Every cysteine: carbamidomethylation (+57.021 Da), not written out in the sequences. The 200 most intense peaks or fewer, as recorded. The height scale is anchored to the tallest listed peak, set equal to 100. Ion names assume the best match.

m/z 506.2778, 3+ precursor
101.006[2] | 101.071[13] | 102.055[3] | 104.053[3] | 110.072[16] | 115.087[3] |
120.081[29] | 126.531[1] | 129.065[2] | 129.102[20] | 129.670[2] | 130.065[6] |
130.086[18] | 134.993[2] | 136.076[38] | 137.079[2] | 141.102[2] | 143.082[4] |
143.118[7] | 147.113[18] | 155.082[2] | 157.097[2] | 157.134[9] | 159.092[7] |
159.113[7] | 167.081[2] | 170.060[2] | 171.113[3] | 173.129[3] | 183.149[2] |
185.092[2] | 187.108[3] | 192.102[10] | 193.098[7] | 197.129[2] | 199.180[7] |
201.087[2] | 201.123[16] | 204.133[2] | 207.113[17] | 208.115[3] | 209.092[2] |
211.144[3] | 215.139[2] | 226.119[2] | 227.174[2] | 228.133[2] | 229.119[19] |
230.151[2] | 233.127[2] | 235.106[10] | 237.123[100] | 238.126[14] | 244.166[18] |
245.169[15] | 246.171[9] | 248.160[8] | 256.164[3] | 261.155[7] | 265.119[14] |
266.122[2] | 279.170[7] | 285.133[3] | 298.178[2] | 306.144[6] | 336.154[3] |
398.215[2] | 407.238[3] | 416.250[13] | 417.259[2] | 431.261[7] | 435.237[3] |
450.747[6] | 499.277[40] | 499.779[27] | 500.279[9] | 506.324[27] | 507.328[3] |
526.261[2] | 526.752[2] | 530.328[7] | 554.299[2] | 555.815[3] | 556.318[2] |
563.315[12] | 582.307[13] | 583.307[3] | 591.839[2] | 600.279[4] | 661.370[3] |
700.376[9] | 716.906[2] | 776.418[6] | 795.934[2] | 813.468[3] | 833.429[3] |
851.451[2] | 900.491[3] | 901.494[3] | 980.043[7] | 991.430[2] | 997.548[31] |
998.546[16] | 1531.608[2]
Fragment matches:
imm(H)	110.072
int AA-CO	115.087
imm(F)	120.081
y1-H2O	129.102
y1-NH3	130.086
imm(Y)	136.076
imm(Y) isotope	137.079
int AA	143.082
y1	147.113
int PS-CO	157.097
int PS-H2O	167.081
int SL-CO	173.129
int IP-CO	183.149
int PS	185.092
int SL	201.123
int YA-CO	207.113
int YA-CO isotope	208.115
int IP	211.144
y2-H2O	230.151
int YA	235.106
a2	237.123
a2 isotope	238.126
y2	248.160
int AAI	256.164
b2	265.119
b2 isotope	266.122
int HF	285.133
int IPS	298.178
int YAA	306.144
b3	336.154
y7++	407.238
y4	416.250
int PSLH	435.237
y8++	450.747
y9++	499.277
y9++ isotope	499.779
y9++ 2nd isotope	500.279
y10++	555.815
y10++ isotope	556.318
y5	563.315
int PSLHF	582.307
int PSLHF isotope	583.307
y6	700.376
y7	813.468
y8	900.491
y8 isotope	901.494
y9	997.548
y9 isotope	998.546
Ranked matches:
- TYAAIPSLHFPATK	99%
Calculated mass: 1515.8086 Da
Error: +2.0 ppm
Bond coverage: 11 of 13
Source protein: APOBEC1 complementation factor (A1CF, Q9NQ94)
Location: 352-365
Taxon: Homo sapiens
Residues the ladder does not order: T1-Y2, P11-A12

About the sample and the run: Species of origin: Homo sapiens. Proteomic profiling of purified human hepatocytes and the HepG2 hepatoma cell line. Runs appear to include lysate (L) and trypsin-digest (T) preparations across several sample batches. The sample: method: Q Exactive, LC-MS/MS. Fragmentation by HCD.